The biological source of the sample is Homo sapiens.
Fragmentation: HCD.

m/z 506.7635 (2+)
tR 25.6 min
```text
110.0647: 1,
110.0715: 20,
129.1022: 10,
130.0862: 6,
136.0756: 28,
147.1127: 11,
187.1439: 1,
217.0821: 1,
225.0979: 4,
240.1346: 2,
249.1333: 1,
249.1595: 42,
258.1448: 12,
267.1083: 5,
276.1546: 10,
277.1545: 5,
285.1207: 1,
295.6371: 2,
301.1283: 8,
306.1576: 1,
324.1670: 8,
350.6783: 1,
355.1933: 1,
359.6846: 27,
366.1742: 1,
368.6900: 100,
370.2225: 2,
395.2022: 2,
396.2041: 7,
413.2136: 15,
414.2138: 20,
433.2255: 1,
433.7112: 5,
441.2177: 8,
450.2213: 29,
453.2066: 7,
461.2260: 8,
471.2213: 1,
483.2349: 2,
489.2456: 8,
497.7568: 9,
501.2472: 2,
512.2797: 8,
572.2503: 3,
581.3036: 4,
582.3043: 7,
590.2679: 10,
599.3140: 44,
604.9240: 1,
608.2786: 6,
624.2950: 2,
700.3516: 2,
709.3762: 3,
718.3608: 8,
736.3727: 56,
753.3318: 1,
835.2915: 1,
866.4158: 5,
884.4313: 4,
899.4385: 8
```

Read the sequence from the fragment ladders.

With m/z 506.7635 and charge 2+, the precursor has a neutral mass of 1011.512 Da.

Starting from water plus a proton (19.018), the y series reads from the C-terminus:
y1 147.1127: +128.0949 = K
y2 276.1546: +129.0419 = E
y3 413.2136: +137.0590 = H
y4 512.2797: +99.0661 = V
y5 599.3140: +87.0343 = S
y6 736.3727: +137.0587 = H
y7 899.4385: +163.0658 = Y
From: last y ion; to: whole peptide (MH+); difference: 113.08 = L/I

b ladder from the N-terminus, baseline proton = 1.007:
b2 277.1545: +276.1472 = a gap (could be L/I + Y, in either order)
b3 414.2138: +137.0593 = H
b4 501.2472: +87.0334 = S
b ion 866.4158: +365.1686 = a gap, left open
Beyond the last b ion, up to the whole peptide (MH+, less water): 128.09 = K

Matched peptide: LYHSVHEK. Calculated mass: 1011.514 Da. The ladders do not distinguish L from I.

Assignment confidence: 99%
Peak labels: y1 (147.1127), y2 (276.1546), y3 (413.2136), y4 (512.2797), y5 (599.3140), y6 (736.3727), y6++ (368.6900), y7 (899.4385), y7++ (450.2213), b2 (277.1545), b3 (414.2138), b4 (501.2472), b7 (866.4158), b7++ (433.7112), y1-H2O (129.1022), y1-NH3 (130.0862), y2-H2O (258.1448), y3-H2O (395.2022), y5-H2O (581.3036), y6-H2O (718.3608), y6-H2O++ (359.6846), y7-H2O++ (441.2177), b3-H2O (396.2041), b4-H2O (483.2349), b5-H2O (582.3043), a2 (249.1595), precursor-H2O++ (497.7568), HS internal (225.0979), HE internal (267.1083), YH internal (301.1283), HSV-H2O internal (306.1576), HSV internal (324.1670), VHE internal (366.1742), SVHE internal (453.2066), HSVH internal (461.2260), immonium H (110.0715), immonium Y (136.0756)